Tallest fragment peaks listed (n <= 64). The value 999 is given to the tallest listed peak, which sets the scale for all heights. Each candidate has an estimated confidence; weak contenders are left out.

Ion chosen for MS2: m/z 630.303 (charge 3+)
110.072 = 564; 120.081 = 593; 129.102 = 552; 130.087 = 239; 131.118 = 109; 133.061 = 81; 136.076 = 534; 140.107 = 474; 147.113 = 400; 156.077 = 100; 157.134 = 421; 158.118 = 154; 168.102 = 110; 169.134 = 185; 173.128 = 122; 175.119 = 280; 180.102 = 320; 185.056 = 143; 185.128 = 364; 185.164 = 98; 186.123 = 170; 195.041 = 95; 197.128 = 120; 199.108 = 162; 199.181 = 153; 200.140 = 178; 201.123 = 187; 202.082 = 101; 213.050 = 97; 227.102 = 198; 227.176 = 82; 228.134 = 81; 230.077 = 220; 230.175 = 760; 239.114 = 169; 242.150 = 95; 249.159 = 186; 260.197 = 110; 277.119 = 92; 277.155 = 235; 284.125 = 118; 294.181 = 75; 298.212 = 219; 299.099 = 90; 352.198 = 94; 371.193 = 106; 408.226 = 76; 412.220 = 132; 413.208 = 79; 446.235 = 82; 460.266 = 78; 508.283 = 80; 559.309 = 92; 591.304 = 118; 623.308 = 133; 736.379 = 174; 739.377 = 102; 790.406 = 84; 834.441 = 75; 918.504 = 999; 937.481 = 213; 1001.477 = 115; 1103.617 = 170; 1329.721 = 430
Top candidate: DNSLTHLDQELDM[Oxidation]TLK
Confidence in the match: probable
Modifications: oxidation on M13 | Molecular formula: C78H129N21O31S | Calculated monoisotopic mass: 1887.8884 Da | Intensity explained: 20% | Bonds covered: 5 of 15 | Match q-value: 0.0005 | Observed mass: 1887.887 Da | Order not fixed by the main ion series: D1-N2, S3-L11, M13-T14
Fragment ions: imm(H) (110.07); y1-H2O (129.10); y1 (147.11); y1-NH3 (130.09); b2 (230.08); y5 (623.31); y2 (260.20); a2 (202.08); b2-NH3 (213.05); y5-CH4SO (559.31); b3-H2O (299.10); y4 (508.28)

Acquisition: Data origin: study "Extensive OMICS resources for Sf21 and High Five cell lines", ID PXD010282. Species listed for the study: Spodoptera frugiperda and Trichoplusia ni. Recorded for this sample: strain: Sf21; material: cells; extract: tryptic peptides, high pH reversed-phase prefractionated; method: MaxQuant Andromeda peak list, HCD FTMS. The digesting enzyme was trypsin. Note that fragments of known charge are reported as if singly charged.